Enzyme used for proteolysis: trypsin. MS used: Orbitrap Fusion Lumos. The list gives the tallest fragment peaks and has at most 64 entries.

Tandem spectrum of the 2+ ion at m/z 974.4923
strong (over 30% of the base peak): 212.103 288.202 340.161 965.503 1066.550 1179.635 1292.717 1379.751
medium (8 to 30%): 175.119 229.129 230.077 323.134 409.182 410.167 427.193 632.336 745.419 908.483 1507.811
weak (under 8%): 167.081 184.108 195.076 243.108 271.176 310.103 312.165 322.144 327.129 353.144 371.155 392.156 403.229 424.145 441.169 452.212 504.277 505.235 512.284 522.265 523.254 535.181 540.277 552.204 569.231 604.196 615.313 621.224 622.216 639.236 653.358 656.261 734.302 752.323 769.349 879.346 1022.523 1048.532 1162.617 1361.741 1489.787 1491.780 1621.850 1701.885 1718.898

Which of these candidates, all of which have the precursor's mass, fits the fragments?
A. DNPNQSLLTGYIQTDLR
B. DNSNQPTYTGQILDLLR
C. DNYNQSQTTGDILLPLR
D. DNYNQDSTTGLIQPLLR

The peptide is DNPNQSLLTGYIQTDLR (A). Compare the matched b and y ions: 21 for A, 6 for B, 4 for C and 4 for D.

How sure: 99%
Annotation: 1066.550 -> y9 | 1179.635 -> y10 | 288.202 -> y2 | 965.503 -> y8 | 1379.751 -> y12 | 340.161 -> PNQ internal | 1292.717 -> y11 | 212.103 -> NP internal | 745.419 -> y6 | 632.336 -> y5 | 908.483 -> y7 | 1507.811 -> y13 | 175.119 -> y1 | 230.077 -> b2 | 427.193 -> PNQS internal | 504.277 -> y4 | 1621.850 -> y14 | 184.108 -> NP-CO internal | 1048.532 -> y9-H2O | 639.236 -> b6-NH3 | 424.145 -> b4-NH3 | 569.231 -> b5 | 310.103 -> b3-NH3 | 552.204 -> b5-NH3 | 540.277 -> PNQSL internal | 615.313 -> y5-NH3 | 1489.787 -> y13-H2O | 441.169 -> b4 | 403.229 -> y3 | 1718.898 -> y15 | 243.108 -> NQ internal | 769.349 -> b7 | 327.129 -> b3 | 752.323 -> b7-NH3 | 1162.617 -> y10-NH3 | 656.261 -> b6 | 1361.741 -> y12-H2O | 1701.885 -> y15-NH3 | 653.358 -> PNQSLL internal | 271.176 -> y2-NH3